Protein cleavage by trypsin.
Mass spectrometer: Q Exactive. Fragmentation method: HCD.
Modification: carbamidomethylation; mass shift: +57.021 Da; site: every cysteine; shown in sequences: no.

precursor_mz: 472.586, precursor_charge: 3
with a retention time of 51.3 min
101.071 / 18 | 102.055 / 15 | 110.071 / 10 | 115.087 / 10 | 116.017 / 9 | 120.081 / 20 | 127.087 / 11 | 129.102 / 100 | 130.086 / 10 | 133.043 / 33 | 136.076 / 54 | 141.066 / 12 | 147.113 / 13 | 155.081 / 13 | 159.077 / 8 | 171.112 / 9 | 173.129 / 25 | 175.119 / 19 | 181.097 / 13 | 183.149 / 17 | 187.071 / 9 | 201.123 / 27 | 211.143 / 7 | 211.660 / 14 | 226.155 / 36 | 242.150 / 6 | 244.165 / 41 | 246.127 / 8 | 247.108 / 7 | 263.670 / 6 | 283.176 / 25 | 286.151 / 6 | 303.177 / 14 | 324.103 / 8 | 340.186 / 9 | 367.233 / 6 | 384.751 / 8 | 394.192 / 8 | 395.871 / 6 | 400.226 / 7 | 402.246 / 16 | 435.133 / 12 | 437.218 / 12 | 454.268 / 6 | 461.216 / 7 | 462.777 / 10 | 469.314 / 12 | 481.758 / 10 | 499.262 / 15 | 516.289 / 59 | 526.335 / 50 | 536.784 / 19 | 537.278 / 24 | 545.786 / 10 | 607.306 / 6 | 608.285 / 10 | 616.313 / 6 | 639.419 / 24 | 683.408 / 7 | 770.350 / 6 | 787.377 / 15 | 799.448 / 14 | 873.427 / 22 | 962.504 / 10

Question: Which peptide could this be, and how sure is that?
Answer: KLMQDNGLNVQR
How sure: secure, 99%

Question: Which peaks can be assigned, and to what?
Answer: imm. Q 101.071 | y1 175.119 | y2-NH3 286.151 | y2 303.177 | b7++ 394.192 | y3 402.246 | y4-NH3 499.262 | y4 516.289 | b5 616.313 | b7-NH3 770.350 | b7 787.377

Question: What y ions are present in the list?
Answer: y1, y2, y3 and y4.

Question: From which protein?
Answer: Succinate--CoA ligase [GDP-forming] subunit beta, mitochondrial (NEMVEDRAFT_v1g163681, A7RX31), residues 51 to 62.

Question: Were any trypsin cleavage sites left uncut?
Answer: 1, after K1.